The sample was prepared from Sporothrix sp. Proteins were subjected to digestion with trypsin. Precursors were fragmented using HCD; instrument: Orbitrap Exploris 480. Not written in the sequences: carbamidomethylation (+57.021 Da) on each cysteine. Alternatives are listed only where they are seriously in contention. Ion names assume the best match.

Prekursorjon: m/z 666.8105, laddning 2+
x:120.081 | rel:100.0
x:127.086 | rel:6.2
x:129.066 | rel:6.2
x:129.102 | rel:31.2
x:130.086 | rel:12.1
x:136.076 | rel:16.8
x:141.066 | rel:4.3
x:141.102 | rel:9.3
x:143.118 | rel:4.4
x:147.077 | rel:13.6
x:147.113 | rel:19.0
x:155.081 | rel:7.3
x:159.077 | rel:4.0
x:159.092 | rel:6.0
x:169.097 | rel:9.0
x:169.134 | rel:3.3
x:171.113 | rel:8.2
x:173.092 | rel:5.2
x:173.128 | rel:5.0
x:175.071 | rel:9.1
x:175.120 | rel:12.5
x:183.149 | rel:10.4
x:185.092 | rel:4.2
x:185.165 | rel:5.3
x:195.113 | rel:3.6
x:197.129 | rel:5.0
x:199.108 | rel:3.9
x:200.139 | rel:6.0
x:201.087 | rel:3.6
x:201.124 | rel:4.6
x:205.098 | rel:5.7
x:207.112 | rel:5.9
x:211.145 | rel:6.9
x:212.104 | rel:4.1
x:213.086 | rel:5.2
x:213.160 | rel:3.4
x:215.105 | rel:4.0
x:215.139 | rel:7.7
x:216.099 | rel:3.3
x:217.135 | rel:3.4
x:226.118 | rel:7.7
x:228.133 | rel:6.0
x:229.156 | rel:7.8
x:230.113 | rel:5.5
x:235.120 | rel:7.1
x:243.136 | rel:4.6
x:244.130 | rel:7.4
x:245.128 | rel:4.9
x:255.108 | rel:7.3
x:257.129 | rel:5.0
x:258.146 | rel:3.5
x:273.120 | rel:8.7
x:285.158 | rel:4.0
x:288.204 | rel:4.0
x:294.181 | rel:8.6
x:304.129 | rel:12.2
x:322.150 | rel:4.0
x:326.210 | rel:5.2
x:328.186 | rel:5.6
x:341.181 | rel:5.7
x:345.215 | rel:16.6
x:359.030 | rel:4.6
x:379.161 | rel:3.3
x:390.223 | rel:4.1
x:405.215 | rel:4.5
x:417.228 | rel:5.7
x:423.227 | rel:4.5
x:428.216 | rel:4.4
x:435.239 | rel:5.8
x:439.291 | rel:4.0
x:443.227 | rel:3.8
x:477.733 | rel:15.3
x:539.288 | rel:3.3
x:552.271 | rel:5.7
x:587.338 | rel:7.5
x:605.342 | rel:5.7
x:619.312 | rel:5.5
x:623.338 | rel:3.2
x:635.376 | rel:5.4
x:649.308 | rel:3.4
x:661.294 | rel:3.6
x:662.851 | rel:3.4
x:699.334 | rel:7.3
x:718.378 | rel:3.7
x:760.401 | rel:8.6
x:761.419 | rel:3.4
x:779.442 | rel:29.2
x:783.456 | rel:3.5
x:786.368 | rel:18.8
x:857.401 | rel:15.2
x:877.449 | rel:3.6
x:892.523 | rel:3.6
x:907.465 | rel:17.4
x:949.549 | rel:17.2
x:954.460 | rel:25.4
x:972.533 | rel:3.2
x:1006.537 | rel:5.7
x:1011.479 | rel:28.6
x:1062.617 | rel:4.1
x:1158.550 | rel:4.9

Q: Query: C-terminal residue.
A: Lysine, symbol K.

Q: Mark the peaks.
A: 147.113 [y1 +K]; 294.181 [y2 +F]; 423.227 [y3 +E]; 552.271 [y4 +E]; 699.334 [y5 +F]; 786.368 [y6 +S]; 857.401 [y7 +A]; 954.460 [y8 +P]; 477.733 [y8++]; 1011.479 [y9 +G]; 1158.550 [y10 +F]; 175.071 [b2 +SS]; 379.161 [b4 +FG]; 129.102 [y1-H2O]; 130.086 [y1-NH3]; 405.215 [y3-H2O]; 304.129 [b3-H2O]; 147.077 [a2]; 226.118 [GPA internal]; 120.081 [imm F]

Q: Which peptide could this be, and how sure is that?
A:
- SSFGPASFEEFK, high